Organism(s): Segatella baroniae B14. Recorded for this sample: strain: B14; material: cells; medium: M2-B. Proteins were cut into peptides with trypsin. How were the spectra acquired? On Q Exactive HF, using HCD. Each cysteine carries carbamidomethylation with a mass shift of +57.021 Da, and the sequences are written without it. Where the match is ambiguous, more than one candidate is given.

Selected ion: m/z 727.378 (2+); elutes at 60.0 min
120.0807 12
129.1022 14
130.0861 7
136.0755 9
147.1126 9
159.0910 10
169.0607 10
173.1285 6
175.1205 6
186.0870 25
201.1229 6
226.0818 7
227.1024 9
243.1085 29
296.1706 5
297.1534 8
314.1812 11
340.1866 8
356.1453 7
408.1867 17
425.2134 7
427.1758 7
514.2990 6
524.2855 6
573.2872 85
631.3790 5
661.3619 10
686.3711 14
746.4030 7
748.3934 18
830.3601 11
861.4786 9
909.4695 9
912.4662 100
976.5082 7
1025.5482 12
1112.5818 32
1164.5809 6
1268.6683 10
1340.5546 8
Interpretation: GQGVSLPEIPEEAK
Conf.: firm, 99%
Could also be: nothing close
Modifications: none | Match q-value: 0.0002 | Source protein: Nucleic acid-binding domain protein (PBR_2165, D8DWT7) | Location: 237-250 | Taxon: Segatella baroniae
Fragment annotation:
912.4662,y8
573.2872,y5
1112.5818,y10
243.1085,b3
186.0870,b2
686.3711,y6
129.1022,y1-H2O
1025.5482,y9
169.0607,b2-NH3
1268.6683,y12
147.1126,y1
227.1024,int PE
340.1866,int LPE
130.0861,y1-NH3
356.1453,int PEE
226.0818,b3-NH3
201.1229,y2-NH3
524.2855,b6-H2O